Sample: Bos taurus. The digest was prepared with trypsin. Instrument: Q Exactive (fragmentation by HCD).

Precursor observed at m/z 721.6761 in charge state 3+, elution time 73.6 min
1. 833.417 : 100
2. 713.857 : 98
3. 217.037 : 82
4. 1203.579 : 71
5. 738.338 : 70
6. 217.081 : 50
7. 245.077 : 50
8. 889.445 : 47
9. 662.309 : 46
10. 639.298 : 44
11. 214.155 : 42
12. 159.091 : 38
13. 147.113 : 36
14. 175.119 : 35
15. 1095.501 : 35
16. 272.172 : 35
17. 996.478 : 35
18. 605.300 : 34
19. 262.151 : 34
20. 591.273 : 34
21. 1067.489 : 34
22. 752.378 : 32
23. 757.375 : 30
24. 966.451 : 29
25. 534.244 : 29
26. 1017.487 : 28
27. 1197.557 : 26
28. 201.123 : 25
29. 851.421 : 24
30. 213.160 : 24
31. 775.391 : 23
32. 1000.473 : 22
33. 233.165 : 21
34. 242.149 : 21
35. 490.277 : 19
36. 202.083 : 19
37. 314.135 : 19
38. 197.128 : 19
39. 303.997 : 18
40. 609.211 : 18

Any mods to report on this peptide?
No.

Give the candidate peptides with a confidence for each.
SPEPEVLSTQEDLFDQSNK (prob. 99%)

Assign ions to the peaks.
147.113 y1; 314.135 b3; 591.273 y5; 639.298 b6; 738.338 y6; 752.378 b7; 833.417 y7-H2O; 851.421 y7; 966.451 y8; 1095.501 y9; 1197.557 b11